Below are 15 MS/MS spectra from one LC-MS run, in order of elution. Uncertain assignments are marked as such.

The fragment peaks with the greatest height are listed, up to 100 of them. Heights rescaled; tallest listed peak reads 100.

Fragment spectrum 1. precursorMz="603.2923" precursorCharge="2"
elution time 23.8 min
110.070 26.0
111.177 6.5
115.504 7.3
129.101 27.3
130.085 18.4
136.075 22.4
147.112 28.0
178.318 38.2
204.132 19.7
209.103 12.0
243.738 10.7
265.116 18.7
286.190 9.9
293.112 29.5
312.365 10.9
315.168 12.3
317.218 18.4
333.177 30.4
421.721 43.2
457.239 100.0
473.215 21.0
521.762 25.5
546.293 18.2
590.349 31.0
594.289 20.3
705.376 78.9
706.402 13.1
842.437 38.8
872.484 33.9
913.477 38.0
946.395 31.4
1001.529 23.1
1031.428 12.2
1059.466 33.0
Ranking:
1. YEAHDSSVGIK [0.99]
Precursor mass error: -2.0 ppm; Matched intensity: 71%; Bond coverage: 8 of 10
Annotation: 147.11 y1, 317.22 y3, 590.35 y6, 705.38 y7, 842.44 y8, 421.72 y8++, 913.48 y9, 457.24 y9++, 521.76 y10++, 293.11 b2, 946.40 b9, 1059.47 b10, 129.10 y1-H2O, 130.09 y1-NH3, 265.12 a2, 594.29 precursor-H2O++, 209.10 AH internal, 110.07 imm H, 136.08 imm Y

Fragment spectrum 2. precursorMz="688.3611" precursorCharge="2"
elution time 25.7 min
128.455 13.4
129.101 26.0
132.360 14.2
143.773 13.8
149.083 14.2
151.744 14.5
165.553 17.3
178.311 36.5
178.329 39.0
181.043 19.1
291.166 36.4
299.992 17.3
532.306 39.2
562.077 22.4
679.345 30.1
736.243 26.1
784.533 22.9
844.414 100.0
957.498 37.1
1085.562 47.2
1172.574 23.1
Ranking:
1. TRQETLDIQSGK [0.90]
Precursor mass error: -1.9 ppm; Matched intensity: 56%; Bond coverage: 4 of 11; Protein: BY PROTMAP: gi|647399027|emb|CDR43391.1| RHTO0S08e01288g1_1 [Rhodosporidium toruloides] (FGENESH: predicted gene_5.308, A0A0K3CEB5); Protein positions: 118-129
Annotation: 291.17 y3, 532.31 y5, 844.41 b7, 957.50 b8, 1085.56 b9, 1172.57 b10, 129.10 y1-H2O, 679.35 precursor-H2O++

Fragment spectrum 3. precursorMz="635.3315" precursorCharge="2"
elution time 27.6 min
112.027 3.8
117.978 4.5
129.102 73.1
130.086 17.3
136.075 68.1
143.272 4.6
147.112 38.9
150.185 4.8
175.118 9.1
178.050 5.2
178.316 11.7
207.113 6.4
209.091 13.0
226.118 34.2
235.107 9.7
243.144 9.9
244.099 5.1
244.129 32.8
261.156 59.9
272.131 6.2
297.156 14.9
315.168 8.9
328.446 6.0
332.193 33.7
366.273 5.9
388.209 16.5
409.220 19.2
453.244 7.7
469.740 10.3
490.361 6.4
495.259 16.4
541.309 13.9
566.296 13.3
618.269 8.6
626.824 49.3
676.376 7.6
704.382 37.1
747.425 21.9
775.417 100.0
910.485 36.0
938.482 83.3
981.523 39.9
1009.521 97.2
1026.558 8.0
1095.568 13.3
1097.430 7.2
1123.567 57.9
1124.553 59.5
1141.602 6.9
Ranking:
1. RIEAAYAYANK [0.99]
Precursor mass error: -2.3 ppm; Matched intensity: 77%; Bond coverage: 6 of 10
Annotation: 147.11 y1, 261.16 y2, 332.19 y3, 495.26 y4, 566.30 y5, 541.31 b5, 704.38 b6, 775.42 b7, 388.21 b7++, 938.48 b8, 469.74 b8++, 1009.52 b9, 1123.57 b10, 129.10 y1-H2O, 130.09 y1-NH3, 244.13 y2-NH3, 315.17 y3-NH3, 1095.57 y10-H2O, 453.24 b4-NH3, 676.38 a6, 910.49 a8, 981.52 a9, 626.82 precursor-NH3++, 207.11 AY-CO internal, 235.11 AY internal, 136.08 imm Y

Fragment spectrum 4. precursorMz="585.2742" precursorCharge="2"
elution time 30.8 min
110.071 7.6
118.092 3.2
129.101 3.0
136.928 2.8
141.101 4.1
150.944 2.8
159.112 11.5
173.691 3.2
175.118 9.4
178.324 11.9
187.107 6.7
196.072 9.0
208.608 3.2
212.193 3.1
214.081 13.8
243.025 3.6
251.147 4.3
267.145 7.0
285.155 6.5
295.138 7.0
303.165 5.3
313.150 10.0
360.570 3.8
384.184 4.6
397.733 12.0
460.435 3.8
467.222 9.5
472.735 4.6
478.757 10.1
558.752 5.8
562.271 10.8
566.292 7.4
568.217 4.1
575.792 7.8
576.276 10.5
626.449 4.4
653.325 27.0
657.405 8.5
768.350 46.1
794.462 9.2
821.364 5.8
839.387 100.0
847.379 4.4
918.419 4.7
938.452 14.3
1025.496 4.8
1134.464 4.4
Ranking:
1. GSSVADSVYER [0.99]
Precursor mass error: -1.9 ppm; Matched intensity: 60%; Bond coverage: 8 of 10; Protein: Uncharacterized protein (AAT19DRAFT_9280, A0A2T0AJQ0); Protein positions: 111-121
Annotation: 175.12 y1, 467.22 y3, 566.29 y4, 653.33 y5, 768.35 y6, 839.39 y7, 938.45 y8, 1025.50 y9, 821.36 y7-H2O, 214.08 b3-H2O, 313.15 b4-H2O, 384.18 b5-H2O, 576.28 precursor-H2O++, 159.11 SV-CO internal, 187.11 SV internal

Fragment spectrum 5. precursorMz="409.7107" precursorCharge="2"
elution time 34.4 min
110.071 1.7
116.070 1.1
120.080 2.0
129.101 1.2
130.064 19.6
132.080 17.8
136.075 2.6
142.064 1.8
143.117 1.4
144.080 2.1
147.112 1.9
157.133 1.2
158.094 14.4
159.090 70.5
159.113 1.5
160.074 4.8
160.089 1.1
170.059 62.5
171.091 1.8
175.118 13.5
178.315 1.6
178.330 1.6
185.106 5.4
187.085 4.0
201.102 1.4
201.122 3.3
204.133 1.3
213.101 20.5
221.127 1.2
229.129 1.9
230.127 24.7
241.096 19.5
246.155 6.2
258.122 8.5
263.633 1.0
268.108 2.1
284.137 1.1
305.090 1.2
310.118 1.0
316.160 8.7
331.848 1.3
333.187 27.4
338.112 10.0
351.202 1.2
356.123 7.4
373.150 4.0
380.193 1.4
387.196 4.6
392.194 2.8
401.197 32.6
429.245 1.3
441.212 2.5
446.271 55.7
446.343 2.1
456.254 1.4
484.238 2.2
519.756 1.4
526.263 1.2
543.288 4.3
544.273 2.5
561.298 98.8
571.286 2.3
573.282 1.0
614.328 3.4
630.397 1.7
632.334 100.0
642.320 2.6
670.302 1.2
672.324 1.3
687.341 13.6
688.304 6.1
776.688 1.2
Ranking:
1. WADISAR [0.99]
Precursor mass error: -1.7 ppm; Matched intensity: 65%; Bond coverage: 6 of 6
Annotation: 175.12 y1, 246.16 y2, 333.19 y3, 446.27 y4, 561.30 y5, 632.33 y6, 258.12 b2, 373.15 b3, 158.09 y1-NH3, 229.13 y2-NH3, 316.16 y3-NH3, 429.25 y4-NH3, 543.29 y5-H2O, 544.27 y5-NH3, 614.33 y6-H2O, 230.13 a2, 401.20 precursor-NH3++, 201.12 IS internal, 159.09 imm W

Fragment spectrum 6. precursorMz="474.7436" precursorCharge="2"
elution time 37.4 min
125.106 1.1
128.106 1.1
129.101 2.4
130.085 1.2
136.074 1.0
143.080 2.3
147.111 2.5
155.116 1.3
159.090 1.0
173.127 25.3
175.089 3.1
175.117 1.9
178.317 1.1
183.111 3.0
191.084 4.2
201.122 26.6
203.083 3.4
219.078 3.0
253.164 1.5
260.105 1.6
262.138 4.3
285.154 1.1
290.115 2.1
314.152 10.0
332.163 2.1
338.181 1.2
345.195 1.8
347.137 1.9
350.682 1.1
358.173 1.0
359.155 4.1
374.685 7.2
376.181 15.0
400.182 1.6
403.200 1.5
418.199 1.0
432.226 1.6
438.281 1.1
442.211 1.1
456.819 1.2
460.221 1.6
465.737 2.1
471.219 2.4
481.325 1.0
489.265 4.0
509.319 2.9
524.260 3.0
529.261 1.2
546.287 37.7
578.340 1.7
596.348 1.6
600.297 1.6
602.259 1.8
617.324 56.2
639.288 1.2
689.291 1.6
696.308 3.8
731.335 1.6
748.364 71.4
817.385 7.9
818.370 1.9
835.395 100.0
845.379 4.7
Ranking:
1. ISMAGINDK [0.99]
Precursor mass error: -2.1 ppm; Matched intensity: 90%; Bond coverage: 8 of 8
Annotation: 147.11 y1, 262.14 y2, 376.18 y3, 489.27 y4, 546.29 y5, 617.32 y6, 748.36 y7, 374.69 y7++, 835.40 y8, 418.20 y8++, 201.12 b2, 332.16 b3, 403.20 b4, 460.22 b5, 129.10 y1-H2O, 130.09 y1-NH3, 358.17 y3-H2O, 359.16 y3-NH3, 529.26 y5-NH3, 600.30 y6-NH3, 731.34 y7-NH3, 817.39 y8-H2O, 818.37 y8-NH3, 183.11 b2-H2O, 314.15 b3-H2O, 442.21 b5-H2O, 173.13 a2, 432.23 a5, 465.74 precursor-H2O++, 175.09 MA-CO internal, 191.08 SM-CO internal, 203.08 MA internal, 219.08 SM internal, 260.11 MAG internal, 285.15 GIN internal, 290.12 SMA internal, 347.14 SMAG internal, 400.18 GIND internal

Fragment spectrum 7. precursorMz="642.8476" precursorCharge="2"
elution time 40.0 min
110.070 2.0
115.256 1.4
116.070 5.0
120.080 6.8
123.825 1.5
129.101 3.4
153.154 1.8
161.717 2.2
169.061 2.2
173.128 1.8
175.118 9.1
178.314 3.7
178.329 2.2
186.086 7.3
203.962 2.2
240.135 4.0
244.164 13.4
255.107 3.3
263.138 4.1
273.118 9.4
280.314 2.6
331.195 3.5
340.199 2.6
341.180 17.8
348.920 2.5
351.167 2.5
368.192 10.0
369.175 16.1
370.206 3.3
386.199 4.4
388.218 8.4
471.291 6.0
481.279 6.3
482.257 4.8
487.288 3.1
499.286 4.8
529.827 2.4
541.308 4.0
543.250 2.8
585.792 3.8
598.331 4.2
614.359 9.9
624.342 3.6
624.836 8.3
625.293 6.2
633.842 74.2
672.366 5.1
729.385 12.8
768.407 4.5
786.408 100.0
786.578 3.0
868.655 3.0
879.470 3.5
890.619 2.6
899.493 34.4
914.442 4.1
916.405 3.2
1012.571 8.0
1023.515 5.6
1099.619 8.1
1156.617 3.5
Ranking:
1. QGSLLGGGQVGSPK [0.99]
Precursor mass error: -2.1 ppm; Matched intensity: 77%; Bond coverage: 11 of 13; Protein: Uncharacterized protein (FGENESH: predicted gene_10.48, A0A0K3CLN6); Protein positions: 157-170
Annotation: 244.16 y2, 331.20 y3, 388.22 y4, 487.29 y5, 672.37 y7, 729.39 y8, 786.41 y9, 899.49 y10, 1012.57 y11, 1099.62 y12, 1156.62 y13, 186.09 b2, 273.12 b3, 386.20 b4, 499.29 b5, 129.10 y1-H2O, 370.21 y4-H2O, 768.41 y9-H2O, 541.31 y12-H2O++, 169.06 b2-NH3, 255.11 b3-H2O, 368.19 b4-H2O, 369.18 b4-NH3, 481.28 b5-H2O, 482.26 b5-NH3, 879.47 b10-H2O, 1023.52 b12-H2O, 471.29 a5, 633.84 precursor-H2O++, 341.18 VGSP internal

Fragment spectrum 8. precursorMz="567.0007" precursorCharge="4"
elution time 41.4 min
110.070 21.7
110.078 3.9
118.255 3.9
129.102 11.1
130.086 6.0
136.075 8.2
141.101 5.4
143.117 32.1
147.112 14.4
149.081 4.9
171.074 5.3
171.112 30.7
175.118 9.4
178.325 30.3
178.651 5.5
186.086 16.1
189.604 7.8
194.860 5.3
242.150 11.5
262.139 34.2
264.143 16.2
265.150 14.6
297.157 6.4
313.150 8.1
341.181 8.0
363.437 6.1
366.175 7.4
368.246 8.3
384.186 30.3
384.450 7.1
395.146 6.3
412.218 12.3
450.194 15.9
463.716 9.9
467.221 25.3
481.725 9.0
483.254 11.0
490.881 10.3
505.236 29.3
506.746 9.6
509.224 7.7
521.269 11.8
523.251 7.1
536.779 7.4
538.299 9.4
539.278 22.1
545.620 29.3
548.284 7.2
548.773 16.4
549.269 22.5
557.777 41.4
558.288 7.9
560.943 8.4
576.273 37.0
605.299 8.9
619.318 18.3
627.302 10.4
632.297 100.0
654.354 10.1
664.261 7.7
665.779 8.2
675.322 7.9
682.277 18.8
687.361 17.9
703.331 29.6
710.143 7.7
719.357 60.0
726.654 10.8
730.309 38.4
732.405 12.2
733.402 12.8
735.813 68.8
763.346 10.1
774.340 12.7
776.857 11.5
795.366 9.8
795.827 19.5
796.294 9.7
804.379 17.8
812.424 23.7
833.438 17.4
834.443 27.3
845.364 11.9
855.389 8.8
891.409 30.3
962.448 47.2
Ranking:
1. SDGHEVGLPDDHAEMVASNER [0.90]
Precursor mass error: -1.2 ppm; Matched intensity: 21%; Bond coverage: 9 of 20
Annotation: 175.12 y1, 505.24 y4, 576.27 y5, 735.81 y13++, 490.88 y13+++, 726.65 y20+++, 682.28 b7, 795.37 b8, 665.78 b13++, 730.31 b14++, 795.83 b15++, 845.36 b16++, 664.26 b7-H2O, 366.18 HEV internal, 110.07 imm H

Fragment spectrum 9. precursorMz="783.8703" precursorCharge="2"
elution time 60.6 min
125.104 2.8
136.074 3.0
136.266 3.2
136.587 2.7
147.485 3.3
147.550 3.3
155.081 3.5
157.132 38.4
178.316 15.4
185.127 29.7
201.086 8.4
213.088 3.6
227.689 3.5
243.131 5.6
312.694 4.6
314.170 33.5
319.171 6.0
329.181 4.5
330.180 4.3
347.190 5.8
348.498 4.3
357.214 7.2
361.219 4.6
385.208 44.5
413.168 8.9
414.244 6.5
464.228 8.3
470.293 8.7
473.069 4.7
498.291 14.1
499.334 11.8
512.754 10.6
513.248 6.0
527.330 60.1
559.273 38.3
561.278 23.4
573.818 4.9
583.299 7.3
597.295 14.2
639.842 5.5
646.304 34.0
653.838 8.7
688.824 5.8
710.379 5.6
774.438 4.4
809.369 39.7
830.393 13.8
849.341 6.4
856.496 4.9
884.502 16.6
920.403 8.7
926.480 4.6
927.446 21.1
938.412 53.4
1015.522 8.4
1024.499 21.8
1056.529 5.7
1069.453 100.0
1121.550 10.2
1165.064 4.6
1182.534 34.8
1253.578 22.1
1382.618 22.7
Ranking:
1. AIEALMEYSPDEAK [0.99]
Precursor mass error: -1.5 ppm; Matched intensity: 59%; Bond coverage: 9 of 13
Annotation: 347.19 y3, 559.27 y5, 646.30 y6, 809.37 y7, 938.41 y8, 1069.45 y9, 1182.53 y10, 1253.58 y11, 1382.62 y12, 185.13 b2, 314.17 b3, 385.21 b4, 498.29 b5, 329.18 y3-H2O, 920.40 y8-H2O, 157.13 a2, 357.21 a4, 201.09 EA internal, 213.09 PD internal, 413.17 PDEA internal, 136.07 imm Y

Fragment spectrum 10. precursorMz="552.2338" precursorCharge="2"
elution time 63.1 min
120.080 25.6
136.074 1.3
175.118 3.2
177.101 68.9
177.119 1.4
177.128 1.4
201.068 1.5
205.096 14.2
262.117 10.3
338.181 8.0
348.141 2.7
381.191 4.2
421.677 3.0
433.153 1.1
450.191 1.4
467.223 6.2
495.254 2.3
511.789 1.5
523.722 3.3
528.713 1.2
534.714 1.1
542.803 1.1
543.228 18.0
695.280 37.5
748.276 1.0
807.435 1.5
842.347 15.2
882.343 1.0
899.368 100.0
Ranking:
1. GFGFC(+125.05)EYR [0.99]
Precursor mass error: -1.1 ppm; Matched intensity: 95%; Bond coverage: 7 of 7
Annotation: 175.12 y1, 338.18 y2, 467.22 y3, 695.28 y4, 348.14 y4++, 842.35 y5, 421.68 y5++, 899.37 y6, 450.19 y6++, 523.72 y7++, 205.10 b2, 262.12 b3, 882.34 y6-NH3, 748.28 b6-H2O, 177.10 a2, 543.23 precursor-H2O++, 433.15 GFC(+125.05) internal, 120.08 imm F, 136.07 imm Y

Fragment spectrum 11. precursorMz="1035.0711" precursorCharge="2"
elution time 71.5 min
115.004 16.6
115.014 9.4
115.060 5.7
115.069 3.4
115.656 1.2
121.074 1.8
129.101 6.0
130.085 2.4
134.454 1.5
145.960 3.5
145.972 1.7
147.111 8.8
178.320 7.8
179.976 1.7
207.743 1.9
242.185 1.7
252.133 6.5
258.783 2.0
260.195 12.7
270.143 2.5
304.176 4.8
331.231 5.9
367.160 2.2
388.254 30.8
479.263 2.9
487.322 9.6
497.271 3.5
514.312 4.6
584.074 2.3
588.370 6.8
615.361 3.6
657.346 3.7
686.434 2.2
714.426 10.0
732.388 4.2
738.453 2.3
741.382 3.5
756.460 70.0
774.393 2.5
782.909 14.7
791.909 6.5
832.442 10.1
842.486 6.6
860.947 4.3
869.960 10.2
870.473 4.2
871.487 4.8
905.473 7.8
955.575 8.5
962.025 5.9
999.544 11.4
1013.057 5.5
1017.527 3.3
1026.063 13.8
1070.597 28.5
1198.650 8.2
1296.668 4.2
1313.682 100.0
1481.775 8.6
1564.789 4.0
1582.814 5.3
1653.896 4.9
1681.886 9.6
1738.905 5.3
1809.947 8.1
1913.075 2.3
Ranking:
1. RFPLTVQLDQDPATVGALK [0.99]
Precursor mass error: -2.0 ppm; Matched intensity: 86%; Bond coverage: 15 of 18
Annotation: 147.11 y1, 260.20 y2, 331.23 y3, 388.25 y4, 487.32 y5, 588.37 y6, 756.46 y8, 871.49 y9, 999.54 y10, 304.18 b2, 514.31 b4, 615.36 b5, 714.43 b6, 842.49 b7, 955.58 b8, 1070.60 b9, 1198.65 b10, 1313.68 b11, 657.35 b11++, 1481.78 b13, 741.38 b13++, 1582.81 b14, 791.91 b14++, 1681.89 b15, 1738.91 b16, 869.96 b16++, 1809.95 b17, 905.47 b17++, 962.03 b18++, 129.10 y1-H2O, 130.09 y1-NH3, 242.19 y2-H2O, 738.45 y8-H2O, 1296.67 b11-NH3, 732.39 b13-H2O++, 1564.79 b14-H2O, 782.91 b14-H2O++, 832.44 b15-H2O++, 860.95 b16-H2O++, 686.43 a6, 1653.90 a15, 1026.06 precursor-H2O++, 252.13 PAT-H2O internal, 270.14 PAT internal, 497.27 PATVGA internal

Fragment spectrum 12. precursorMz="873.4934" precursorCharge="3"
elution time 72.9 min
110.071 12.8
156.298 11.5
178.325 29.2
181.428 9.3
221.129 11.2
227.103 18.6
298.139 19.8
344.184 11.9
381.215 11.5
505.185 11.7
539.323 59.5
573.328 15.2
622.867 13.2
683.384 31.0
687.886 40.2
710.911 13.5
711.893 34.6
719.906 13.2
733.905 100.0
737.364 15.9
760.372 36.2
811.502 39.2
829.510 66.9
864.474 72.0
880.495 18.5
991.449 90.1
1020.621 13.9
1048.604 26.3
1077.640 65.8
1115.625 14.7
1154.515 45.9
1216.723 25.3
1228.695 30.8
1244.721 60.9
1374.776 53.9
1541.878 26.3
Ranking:
1. FRLPPTPAPAPVPEAPPTPVQTLPK [0.60]
Annotation: 1077.64 y10, 539.32 y10++, 1374.78 y13, 687.89 y13++, 1048.60 b10, 573.33 b11++, 1244.72 b12, 622.87 b12++, 1541.88 b15, 1216.72 a12

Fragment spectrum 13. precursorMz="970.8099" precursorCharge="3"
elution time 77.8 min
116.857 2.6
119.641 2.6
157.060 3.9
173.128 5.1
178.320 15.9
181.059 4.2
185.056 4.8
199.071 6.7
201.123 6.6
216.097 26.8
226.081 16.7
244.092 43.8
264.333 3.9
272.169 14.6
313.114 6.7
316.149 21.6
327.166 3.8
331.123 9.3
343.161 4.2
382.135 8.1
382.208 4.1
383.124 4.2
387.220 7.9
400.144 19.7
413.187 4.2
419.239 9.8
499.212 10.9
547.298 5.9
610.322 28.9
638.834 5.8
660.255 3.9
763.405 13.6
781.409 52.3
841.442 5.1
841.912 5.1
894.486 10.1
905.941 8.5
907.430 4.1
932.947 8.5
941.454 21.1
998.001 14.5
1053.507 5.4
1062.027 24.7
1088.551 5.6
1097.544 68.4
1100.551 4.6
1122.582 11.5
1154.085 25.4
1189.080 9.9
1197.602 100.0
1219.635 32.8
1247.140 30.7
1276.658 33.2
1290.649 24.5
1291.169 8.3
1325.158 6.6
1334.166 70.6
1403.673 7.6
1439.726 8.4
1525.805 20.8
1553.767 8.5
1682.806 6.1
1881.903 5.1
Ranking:
1. NESSVSIAQLAQENYGPPMLPHQFPR [0.99]
Precursor mass error: -1.8 ppm; Matched intensity: 84%; Bond coverage: 21 of 25
Annotation: 272.17 y2, 419.24 y3, 547.30 y4, 781.41 y6, 894.49 y7, 1122.58 y9, 1219.64 y10, 610.32 y10++, 1276.66 y11, 638.83 y11++, 1439.73 y12, 1553.77 y13, 1682.81 y14, 841.91 y14++, 905.94 y15++, 1881.90 y16, 941.45 y16++, 998.00 y17++, 1062.03 y18++, 1097.54 y19++, 1154.09 y20++, 1197.60 y21++, 1247.14 y22++, 1290.65 y23++, 1334.17 y24++, 244.09 b2, 331.12 b3, 1100.55 b11, 932.95 y16-NH3++, 1053.51 y18-NH3++, 1088.55 y19-H2O++, 1189.08 y21-NH3++, 1325.16 y24-H2O++, 226.08 b2-H2O, 313.11 b3-H2O, 400.14 b4-H2O, 499.21 b5-H2O, 216.10 a2, 173.13 SI-CO internal, 201.12 SI internal, 387.22 SVSI internal

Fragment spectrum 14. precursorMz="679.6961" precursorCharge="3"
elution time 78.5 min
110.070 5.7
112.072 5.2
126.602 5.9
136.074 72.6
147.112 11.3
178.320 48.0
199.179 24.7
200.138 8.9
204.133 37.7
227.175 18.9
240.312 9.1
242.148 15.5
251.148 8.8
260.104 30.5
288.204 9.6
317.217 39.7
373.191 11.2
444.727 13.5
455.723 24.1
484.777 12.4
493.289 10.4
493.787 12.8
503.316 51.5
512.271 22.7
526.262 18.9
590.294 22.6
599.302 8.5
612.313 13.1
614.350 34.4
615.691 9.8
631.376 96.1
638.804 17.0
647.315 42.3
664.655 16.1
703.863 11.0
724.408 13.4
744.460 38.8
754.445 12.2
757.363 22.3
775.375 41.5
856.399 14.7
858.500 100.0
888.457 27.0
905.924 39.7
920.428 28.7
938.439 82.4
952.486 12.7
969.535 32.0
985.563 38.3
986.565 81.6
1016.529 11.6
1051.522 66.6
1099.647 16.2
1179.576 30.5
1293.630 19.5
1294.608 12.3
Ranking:
1. YPYHLTYLQNIQSVLGK [0.99]
Precursor mass error: -3.3 ppm; Matched intensity: 70%; Bond coverage: 10 of 16
Annotation: 147.11 y1, 204.13 y2, 317.22 y3, 503.32 y5, 631.38 y6, 744.46 y7, 858.50 y8, 986.57 y9, 493.79 y9++, 1099.65 y10, 775.38 b6, 938.44 b7, 1051.52 b8, 526.26 b8++, 1179.58 b9, 590.29 b9++, 1293.63 b10, 647.32 b10++, 703.86 b11++, 614.35 y6-NH3, 969.54 y9-NH3, 484.78 y9-H2O++, 757.36 b6-H2O, 920.43 b7-H2O, 638.80 b10-NH3++, 242.15 LQ internal, 251.15 HL internal, 612.31 PYHLT internal, 110.07 imm H, 136.07 imm Y

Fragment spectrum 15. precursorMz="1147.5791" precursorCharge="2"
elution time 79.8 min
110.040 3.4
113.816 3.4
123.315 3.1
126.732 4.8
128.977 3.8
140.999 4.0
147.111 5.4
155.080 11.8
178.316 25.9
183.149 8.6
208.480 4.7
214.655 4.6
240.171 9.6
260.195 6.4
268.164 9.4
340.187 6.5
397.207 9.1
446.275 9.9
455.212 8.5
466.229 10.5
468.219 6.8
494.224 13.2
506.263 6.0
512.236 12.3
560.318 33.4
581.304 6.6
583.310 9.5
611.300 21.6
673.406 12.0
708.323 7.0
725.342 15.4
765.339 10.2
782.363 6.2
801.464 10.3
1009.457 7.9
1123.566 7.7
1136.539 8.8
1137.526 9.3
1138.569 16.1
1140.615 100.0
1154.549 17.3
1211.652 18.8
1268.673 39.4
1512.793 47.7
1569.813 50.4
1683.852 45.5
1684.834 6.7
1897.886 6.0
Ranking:
1. GPIEDVNGPFGAPNQQINWLK [0.99]
Precursor mass error: -2.4 ppm; Matched intensity: 85%; Bond coverage: 16 of 20
Annotation: 147.11 y1, 260.20 y2, 446.28 y3, 560.32 y4, 673.41 y5, 801.46 y6, 1140.62 y9, 1211.65 y10, 1268.67 y11, 1512.79 y13, 1569.81 y14, 1683.85 y15, 155.08 b2, 268.16 b3, 397.21 b4, 512.24 b5, 611.30 b6, 725.34 b7, 782.36 b8, 1154.55 b12, 494.22 b5-H2O, 708.32 b7-NH3, 765.34 b8-NH3, 1009.46 b10-NH3, 1136.54 b12-H2O, 1137.53 b12-NH3, 240.17 a3, 583.31 a6, 1138.57 precursor-H2O++, 340.19 PIE internal, 455.21 PIED internal, 468.22 PNQQ internal, 581.30 PNQQI internal

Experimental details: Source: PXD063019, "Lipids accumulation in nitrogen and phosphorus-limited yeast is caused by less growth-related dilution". The study covers Yarrowia lipolytica and Rhodotorula toruloides. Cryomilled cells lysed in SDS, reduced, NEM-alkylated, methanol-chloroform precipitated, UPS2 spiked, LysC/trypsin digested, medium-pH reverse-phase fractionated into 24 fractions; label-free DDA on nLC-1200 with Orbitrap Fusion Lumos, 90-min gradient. Sample conditions: strain: IFO0880; material: cells; method: label-free data-dependent acquisition, Orbitrap Fusion Lumos. Protease used: trypsin. Fragmentation: HCD.